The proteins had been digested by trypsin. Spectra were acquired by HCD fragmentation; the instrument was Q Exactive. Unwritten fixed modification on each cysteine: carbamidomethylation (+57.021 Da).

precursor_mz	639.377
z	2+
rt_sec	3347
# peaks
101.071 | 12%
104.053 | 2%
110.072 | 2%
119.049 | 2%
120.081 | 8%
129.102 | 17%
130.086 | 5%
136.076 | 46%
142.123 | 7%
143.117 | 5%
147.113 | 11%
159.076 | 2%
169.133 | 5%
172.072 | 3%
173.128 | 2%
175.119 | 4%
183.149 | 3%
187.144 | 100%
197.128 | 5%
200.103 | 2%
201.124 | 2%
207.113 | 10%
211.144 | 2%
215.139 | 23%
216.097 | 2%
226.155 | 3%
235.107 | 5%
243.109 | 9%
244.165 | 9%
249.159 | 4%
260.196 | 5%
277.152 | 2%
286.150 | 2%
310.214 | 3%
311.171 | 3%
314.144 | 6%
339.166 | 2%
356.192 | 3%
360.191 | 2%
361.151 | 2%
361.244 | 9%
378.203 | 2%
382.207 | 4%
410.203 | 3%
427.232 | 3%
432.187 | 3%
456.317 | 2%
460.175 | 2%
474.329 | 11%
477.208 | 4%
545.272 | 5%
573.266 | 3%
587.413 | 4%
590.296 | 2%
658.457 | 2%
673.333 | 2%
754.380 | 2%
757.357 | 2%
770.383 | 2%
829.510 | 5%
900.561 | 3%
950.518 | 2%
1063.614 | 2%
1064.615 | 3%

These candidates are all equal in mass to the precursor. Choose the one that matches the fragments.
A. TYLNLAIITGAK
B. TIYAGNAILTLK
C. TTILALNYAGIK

Option B, TIYAGNAILTLK.

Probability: 99%
Assigned peaks: 129.102 y1-H2O; 130.086 y1-NH3; 136.076 immonium Y; 147.113 y1; 172.072 internal GN; 187.144 a2; 197.128 b2-H2O; 207.113 internal YA-CO; 215.139 b2; 235.107 internal YA; 243.109 internal AGN; 249.159 internal IY-CO; 260.196 y2; 277.152 internal IY; 314.144 internal AGNA; 356.192 internal GNAI; 360.191 b3-H2O; 361.244 y3; 378.203 b3; 456.317 y4-H2O; 474.329 y4; 587.413 y5; 658.457 y6; 673.333 b7-H2O; 829.510 y8; 900.561 y9; 1063.614 y10; 1064.615 y10 iso1